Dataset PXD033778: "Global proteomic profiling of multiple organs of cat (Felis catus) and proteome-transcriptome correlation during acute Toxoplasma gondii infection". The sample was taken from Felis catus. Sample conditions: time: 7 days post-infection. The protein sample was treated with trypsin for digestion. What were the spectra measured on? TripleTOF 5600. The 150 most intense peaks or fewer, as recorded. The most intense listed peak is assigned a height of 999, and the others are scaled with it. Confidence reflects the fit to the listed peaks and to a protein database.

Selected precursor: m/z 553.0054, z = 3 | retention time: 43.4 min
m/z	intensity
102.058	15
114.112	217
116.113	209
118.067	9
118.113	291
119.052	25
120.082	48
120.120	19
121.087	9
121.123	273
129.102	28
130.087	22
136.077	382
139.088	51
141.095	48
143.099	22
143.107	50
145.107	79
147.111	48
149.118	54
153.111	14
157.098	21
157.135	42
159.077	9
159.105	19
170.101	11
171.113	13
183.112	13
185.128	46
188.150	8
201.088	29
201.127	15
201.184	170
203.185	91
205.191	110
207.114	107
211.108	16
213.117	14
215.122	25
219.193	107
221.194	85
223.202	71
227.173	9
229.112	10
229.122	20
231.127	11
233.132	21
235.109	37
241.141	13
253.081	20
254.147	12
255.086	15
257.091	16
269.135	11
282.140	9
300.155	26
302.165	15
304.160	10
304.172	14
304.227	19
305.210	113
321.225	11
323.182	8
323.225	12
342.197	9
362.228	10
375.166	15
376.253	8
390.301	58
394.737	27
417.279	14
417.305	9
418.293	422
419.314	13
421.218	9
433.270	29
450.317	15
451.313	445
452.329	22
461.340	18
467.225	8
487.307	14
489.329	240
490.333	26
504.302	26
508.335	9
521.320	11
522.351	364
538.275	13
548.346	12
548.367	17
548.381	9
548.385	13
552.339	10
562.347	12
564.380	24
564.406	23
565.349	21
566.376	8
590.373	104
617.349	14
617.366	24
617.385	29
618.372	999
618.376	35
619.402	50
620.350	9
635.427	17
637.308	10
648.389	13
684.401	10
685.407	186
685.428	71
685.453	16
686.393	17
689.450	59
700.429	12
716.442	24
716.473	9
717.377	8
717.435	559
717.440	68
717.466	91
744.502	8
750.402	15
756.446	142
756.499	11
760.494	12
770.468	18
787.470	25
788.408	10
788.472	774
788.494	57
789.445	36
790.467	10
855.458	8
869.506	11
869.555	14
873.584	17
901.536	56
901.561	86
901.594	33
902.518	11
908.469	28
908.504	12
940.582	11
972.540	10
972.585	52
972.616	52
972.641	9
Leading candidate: (+304.21)-LAEVALAYAK(+304.21)
Match probability: 99%
Formula: C63[13C]14H129N17[15N]2O20 | Calculated mass: 1656.0072 Da | Matched intensity: 49% | Cleavages seen: 9 of 9 | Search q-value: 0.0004 | Organism: Felis catus | Measured neutral mass: 1655.994 Da | Order taken from the database: none
Identified fragments: 114.112 is reporter, 116.113 is reporter, 118.113 is reporter, 120.120 is reporter, 121.123 is reporter, 136.077 is imm. Y, 171.113 is int(VA), 185.128 is int(AL), 282.140 is int(AEV-H2O), 300.155 is int(AEV), 305.210 is cleaved tag, 390.301 is a1, 418.293 is b1, 451.313 is y1, 461.340 is a2, 489.329 is b2, 490.333 is b2 isotope, 522.351 is y2, 590.373 is a3, 618.376 is b3, 620.350 is y9++, 685.428 is y3, 717.440 is b4, 756.446 is y4, 770.468 is b5-H2O, 788.472 is b5, 869.555 is y5, 901.561 is b6, 940.582 is y6, 972.616 is b7